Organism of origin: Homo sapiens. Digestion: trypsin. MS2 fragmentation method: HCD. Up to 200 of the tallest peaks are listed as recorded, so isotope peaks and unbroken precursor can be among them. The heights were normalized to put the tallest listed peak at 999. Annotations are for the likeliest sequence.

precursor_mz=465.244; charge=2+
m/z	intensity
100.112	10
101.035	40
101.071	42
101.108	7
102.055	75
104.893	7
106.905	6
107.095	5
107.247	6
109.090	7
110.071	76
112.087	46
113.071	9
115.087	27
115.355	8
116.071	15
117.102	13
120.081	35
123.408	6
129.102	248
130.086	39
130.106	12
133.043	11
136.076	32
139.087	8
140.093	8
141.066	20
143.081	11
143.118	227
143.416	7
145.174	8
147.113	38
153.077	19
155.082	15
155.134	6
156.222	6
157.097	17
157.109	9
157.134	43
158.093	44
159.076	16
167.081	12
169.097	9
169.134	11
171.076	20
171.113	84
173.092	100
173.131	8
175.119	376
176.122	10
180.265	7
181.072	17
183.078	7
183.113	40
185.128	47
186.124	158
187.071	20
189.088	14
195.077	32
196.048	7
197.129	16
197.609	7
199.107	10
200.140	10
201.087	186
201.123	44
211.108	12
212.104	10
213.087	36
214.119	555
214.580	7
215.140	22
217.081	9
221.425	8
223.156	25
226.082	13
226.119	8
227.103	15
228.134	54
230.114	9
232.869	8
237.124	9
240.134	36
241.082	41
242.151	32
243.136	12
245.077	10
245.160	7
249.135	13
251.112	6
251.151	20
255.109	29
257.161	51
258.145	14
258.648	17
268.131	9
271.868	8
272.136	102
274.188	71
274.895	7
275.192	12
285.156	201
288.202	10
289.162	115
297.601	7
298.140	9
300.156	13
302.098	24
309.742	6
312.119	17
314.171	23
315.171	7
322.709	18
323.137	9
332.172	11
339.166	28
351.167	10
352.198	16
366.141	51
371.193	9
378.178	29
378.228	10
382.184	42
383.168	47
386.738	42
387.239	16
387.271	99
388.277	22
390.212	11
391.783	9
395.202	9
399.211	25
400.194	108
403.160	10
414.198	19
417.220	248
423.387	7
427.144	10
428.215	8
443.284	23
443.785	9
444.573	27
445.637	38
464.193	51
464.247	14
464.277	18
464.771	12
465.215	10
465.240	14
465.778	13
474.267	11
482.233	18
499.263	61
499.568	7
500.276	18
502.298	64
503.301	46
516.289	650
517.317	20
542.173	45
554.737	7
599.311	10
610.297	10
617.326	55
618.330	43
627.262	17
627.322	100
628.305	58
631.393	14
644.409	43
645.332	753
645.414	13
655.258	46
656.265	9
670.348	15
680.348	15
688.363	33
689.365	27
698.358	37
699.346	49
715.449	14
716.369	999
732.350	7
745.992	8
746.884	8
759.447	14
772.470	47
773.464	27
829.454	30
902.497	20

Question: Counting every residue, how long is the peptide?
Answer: It contains 8 residues.

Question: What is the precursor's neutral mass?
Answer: The calculation (m/z − 1.00728) × 2 returns 928.473 Da.

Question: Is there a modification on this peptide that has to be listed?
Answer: Yes, record carbamylation on the N-terminus.

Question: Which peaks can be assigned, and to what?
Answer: y1 = 175.119, y2 = 289.162, y3 = 417.220, y4 = 516.289, y4(2+) = 258.648, y5 = 645.332, y6 = 716.369, y7 = 829.454, b1 = 101.035, b2 = 214.119, b3 = 285.156, b4 = 414.198, y1-H2O = 157.109, y1-NH3 = 158.093, y2-NH3 = 272.136, y3-H2O = 399.211, y3-NH3 = 400.194, y4-NH3 = 499.263, y5-H2O = 627.322, y5-NH3 = 628.305, y6-H2O = 698.358, y6-NH3 = 699.346, a2 = 186.124, a3 = 257.161, int(LA-CO) = 157.134, int(AE-CO) = 173.092, int(AE-H2O) = 183.078, int(LA) = 185.128, int(VQ-CO) = 200.140, int(AE) = 201.087, int(VQ) = 228.134, int(AEV) = 300.156, int(LAE) = 314.171, int(AEVQ) = 428.215, immonium Q = 101.071, immonium E = 102.055, immonium R-NH3 = 112.087, y1 13C = 176.122

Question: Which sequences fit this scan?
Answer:
#1 [+43.0058]-GLAEVQNR 0.99

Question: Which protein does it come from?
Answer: Spectrin alpha chain, erythrocytic 1 (SPTA1, P02549), residues 718 to 725.